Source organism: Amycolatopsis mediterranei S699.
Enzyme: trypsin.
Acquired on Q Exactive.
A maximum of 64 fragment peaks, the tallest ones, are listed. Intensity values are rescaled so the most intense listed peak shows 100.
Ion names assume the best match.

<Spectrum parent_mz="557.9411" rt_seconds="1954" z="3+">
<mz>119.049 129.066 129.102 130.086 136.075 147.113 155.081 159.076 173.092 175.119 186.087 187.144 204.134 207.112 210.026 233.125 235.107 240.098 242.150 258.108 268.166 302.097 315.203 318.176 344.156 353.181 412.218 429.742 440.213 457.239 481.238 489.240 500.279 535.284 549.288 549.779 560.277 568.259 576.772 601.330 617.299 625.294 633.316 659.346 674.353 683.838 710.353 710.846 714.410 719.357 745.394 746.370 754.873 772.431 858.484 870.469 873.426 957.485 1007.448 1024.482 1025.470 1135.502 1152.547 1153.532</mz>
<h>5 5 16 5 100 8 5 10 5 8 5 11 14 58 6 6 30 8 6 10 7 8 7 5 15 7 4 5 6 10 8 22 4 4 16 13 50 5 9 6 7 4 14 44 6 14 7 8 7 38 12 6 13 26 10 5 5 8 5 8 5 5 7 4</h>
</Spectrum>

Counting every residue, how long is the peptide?
The peptide has 15 residues.

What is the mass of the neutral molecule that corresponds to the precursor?
Take the m/z, subtract 1.00728, multiply what remains by 3, and you get 1670.801 Da.

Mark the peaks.
y(1)+	147.113
y(2)+	204.134
y(3)+	318.176
y(4)+	481.238
y(9)+	1024.482
y(10)+	1152.547
y(10)++	576.772
y(11)++	633.316
y(12)++	683.838
y(13)++	719.357
y(14)++	754.873
b(2)+	235.107
y(1)-H2O+	129.102
y(1)-NH3+	130.086
y(9)-NH3+	1007.448
y(10)-NH3+	1135.502
y(10)-NH3++	568.259
y(13)-H2O++	710.353
y(13)-NH3++	710.846
y(14)-NH3++	746.370
a(2)+	207.112
AT-H2O internal	155.081
AT internal	173.092
IQ internal	242.150
QSQ internal	344.156
IQSQ internal	457.239
Y immonium	136.075

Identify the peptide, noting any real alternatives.
YAATIQSQRGDYNGK
Chance of being right: 99%